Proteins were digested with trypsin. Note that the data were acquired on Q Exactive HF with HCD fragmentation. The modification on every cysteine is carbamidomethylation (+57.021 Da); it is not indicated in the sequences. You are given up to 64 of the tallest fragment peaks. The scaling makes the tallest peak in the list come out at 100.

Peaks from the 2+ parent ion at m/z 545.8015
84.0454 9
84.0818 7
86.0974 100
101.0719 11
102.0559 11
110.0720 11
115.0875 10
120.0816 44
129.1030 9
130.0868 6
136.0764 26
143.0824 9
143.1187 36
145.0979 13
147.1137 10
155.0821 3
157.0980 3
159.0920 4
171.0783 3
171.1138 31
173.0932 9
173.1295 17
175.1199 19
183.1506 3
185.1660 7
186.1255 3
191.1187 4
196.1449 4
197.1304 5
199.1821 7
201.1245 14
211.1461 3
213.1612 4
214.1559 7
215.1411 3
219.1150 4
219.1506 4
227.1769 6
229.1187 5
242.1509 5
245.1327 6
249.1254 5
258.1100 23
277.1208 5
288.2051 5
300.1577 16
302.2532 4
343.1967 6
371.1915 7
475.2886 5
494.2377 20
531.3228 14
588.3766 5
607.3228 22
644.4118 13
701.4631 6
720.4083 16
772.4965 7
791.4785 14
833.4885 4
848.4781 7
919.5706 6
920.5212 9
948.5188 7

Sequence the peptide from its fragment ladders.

The precursor at m/z 545.8015 with charge 2+ has a neutral mass of 1089.588 Da.

For the y series, read from the C-terminus and start from water plus a proton (19.018):
y1 175.1199: +156.1021 = R
y(n) 494.2377: +319.1178 = a gap, not read here
y(n) 607.3228: +113.0851 = L/I
y(n) 720.4083: +113.0855 = L/I
y(n) 833.4885: +113.0802 = L/I
y(n) 948.5188: +115.0303 = D
Final y -> MH+: 142.08 = a mass that would fit A + A

b-ion ladder, read starting at the N-terminus, from a single proton (1.007):
b2 143.0824: +142.0751 = a mass that would fit A + A
b3 258.1100: +115.0276 = D
b4 371.1915: +113.0815 = L/I

What the steps support is <142.0751>DLLL<319.1178>R; they leave the rest open. Mass does not tell L from I, so L stands for either.

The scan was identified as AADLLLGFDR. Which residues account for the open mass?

142.0751: AA, 142.074 by calculation
319.1178: GFD, 319.117 by calculation
Peptide mass: 1089.582 Da (calculated).

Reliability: 99%
What each peak is: 86.0974 (Imm-L/I), 115.0875 (a(2)), 120.0816 (Imm-F), 143.0824 (b(2)), 175.1199 (y(1)), 258.1100 (b(3)), 300.1577 (internal ADL), 343.1967 (a(4)), 371.1915 (b(4)), 494.2377 (y(4)), 607.3228 (y(5)), 720.4083 (y(6)), 833.4885 (y(7)), 948.5188 (y(8))